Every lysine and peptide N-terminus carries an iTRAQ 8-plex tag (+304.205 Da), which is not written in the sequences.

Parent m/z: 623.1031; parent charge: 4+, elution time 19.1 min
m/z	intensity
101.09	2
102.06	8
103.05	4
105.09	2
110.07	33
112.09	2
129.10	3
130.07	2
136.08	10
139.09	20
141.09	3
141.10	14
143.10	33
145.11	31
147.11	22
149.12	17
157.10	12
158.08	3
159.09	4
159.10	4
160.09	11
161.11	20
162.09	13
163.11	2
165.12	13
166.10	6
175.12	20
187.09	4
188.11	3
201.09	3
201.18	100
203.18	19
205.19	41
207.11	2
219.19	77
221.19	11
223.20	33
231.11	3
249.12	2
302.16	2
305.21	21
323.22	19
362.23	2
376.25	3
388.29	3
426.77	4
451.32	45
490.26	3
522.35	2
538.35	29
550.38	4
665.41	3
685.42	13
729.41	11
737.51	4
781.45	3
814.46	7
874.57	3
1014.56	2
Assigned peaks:
  451.32 y1
  538.35 y2
  685.42 y3
  814.46 y4
  737.51 b1
  874.57 b2
  729.41 b8++
  102.06 immonium E
  110.07 immonium H
  305.21 cleaved tag
First choice: KHPDASVNFAEFSK - very strong
Modifications: only the fixed ones
Molecular formula: C92[13C]21H177N28[15N]3O31
Calculated mass: 2488.3842 Da
Precursor mass error: -0.4 ppm
Explained intensity: 22%
Cleavages seen: 7 of 13
Protein match: High mobility group-T protein-like (A0A3Q1GMG2)
Position in protein: 29-42
Taxon: Acanthochromis polyacanthus
Order not fixed by the main ion series: P3-N8, F9-A10

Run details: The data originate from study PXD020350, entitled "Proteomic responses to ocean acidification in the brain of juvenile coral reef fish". The material is from Acanthochromis polyacanthus. Conditions of this sample: material: whole brain; time: juvenile, 5 weeks old; extract: protein, tryptic peptides, SCX fractionated; mixed channels: control and elevated CO2 (short-term, long-term, inter-generational) for sensitive and tolerant parental phenotypes. Protein cleavage by trypsin. What were the spectra measured on? Q Exactive HF.